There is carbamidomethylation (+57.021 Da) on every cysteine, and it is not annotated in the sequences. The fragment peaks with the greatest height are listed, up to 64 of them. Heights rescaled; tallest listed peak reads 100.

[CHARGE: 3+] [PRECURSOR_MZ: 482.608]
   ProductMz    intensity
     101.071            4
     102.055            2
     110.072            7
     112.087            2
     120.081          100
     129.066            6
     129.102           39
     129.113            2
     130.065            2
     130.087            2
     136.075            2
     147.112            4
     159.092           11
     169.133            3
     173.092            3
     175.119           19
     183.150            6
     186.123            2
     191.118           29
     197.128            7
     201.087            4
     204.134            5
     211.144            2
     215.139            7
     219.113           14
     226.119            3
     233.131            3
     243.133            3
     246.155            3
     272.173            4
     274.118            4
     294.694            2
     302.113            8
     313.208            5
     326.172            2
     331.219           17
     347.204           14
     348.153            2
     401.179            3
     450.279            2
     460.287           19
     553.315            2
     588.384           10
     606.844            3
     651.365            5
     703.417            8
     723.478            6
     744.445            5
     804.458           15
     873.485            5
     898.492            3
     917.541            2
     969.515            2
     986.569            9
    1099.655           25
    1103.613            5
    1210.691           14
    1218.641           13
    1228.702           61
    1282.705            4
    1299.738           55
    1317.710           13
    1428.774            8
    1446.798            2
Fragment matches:
y1	175.119
y2	246.155
y3	347.204
y4	460.287
y5	588.384
y5 2+	294.694
y6	703.417
y7	804.458
y8	917.541
y9	1103.613
y10	1218.641
y11	1317.710
b2-NH3	211.144
b3-NH3	326.172
b8-NH3	969.515
int. VDW	401.179
R-NH3 immonium	112.087
R immonium	129.113
W immonium	159.092
Peptide call: KVDWLTDKLTAR (confidence 99%)
Modified residues: none
Monoisotopic mass: 1444.8038 Da
Intensity explained: 22%
Backbone bonds with an ion: 11 of 11
Source protein: ATP-dependent RNA helicase eIF4A (BJF96_g2161, A0A2J8CBQ1)
Species: Verticillium dahliae
Measured neutral mass: 1444.802 Da
Order not shown by the fragments: none

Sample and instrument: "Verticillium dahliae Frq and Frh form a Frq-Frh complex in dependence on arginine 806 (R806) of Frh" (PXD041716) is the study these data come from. Organism: Verticillium dahliae JR2. Sample conditions: strain: JR2; material: mycelium; medium: simulated xylem medium; time: 2 days; extract: GFP pull-down eluate. Cleavage enzyme: trypsin. What were the spectra measured on? Q Exactive HF. Fragments with a clear isotope pattern were recalculated as singly charged ions.